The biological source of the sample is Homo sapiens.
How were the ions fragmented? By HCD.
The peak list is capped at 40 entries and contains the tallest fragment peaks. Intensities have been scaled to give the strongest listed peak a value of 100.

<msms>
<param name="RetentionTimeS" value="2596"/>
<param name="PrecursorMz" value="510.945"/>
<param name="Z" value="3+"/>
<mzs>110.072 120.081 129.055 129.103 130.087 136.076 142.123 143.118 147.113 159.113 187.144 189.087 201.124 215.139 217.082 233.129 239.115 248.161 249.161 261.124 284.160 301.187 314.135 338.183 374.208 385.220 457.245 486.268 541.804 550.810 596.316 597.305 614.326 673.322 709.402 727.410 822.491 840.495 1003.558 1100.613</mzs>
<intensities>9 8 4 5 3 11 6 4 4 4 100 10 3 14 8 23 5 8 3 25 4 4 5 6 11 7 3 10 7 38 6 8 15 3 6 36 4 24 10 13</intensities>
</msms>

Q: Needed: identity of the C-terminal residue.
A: Lysine (K)

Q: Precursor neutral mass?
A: M = (m/z − 1.00728) × 3 = 1529.813 Da.

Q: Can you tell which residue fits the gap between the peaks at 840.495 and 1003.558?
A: The peaks are 163.063 apart, matching tyrosine (Y) with residue mass 163.063.

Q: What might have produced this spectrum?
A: TISEPYIIQTHTK
Probability correct: 99%
Lower-ranked matches: -

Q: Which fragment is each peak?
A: 110.072 immonium H; 129.103 y1-H2O; 130.087 y1-NH3; 136.076 immonium Y; 147.113 y1; 187.144 a2; 189.087 internal-SE-CO; 201.124 internal-IS; 215.139 b2; 217.082 internal-SE; 233.129 internal-PY-CO; 239.115 internal-TH; 248.161 y2; 261.124 internal-PY; 284.160 b3-H2O; 314.135 internal-SEP; 374.208 internal-PYI; 385.220 y3; 486.268 y4; 541.804 y9-H2O 2+; 550.810 y9 2+; 596.316 y5-H2O; 597.305 y5-NH3; 614.326 y5; 673.322 b6-H2O; 709.402 y6-H2O; 727.410 y6; 822.491 y7-H2O; 840.495 y7; 1003.558 y8; 1100.613 y9

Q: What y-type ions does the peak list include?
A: y1, y2, y3, y4, y5, y6, y7, y8 and y9.